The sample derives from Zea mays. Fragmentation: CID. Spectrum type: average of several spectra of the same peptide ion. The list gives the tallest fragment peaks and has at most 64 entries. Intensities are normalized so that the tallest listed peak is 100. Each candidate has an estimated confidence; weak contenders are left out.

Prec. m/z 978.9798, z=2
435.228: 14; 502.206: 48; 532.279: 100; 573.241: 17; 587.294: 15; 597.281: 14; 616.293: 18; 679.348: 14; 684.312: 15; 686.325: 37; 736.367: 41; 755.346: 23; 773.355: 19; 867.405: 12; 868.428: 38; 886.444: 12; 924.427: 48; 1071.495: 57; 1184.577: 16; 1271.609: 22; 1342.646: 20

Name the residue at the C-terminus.
Residue: arginine (R).

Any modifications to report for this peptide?
No, there is none to report.

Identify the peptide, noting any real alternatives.
1. ASDLDIASIFGMGFPPYR (99%)

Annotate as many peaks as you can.
435.228 = y3, 502.206 = b5, 532.279 = y4, 597.281 = b6-H2O, 679.348 = y5, 686.325 = b7, 736.367 = y6, 755.346 = b8-H2O, 773.355 = b8, 867.405 = y7, 868.428 = b9-H2O, 886.444 = b9, 924.427 = y8, 1071.495 = y9, 1184.577 = y10, 1271.609 = y11, 1342.646 = y12

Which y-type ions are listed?
y3, y4, y5, y6, y7, y8, y9, y10, y11 and y12.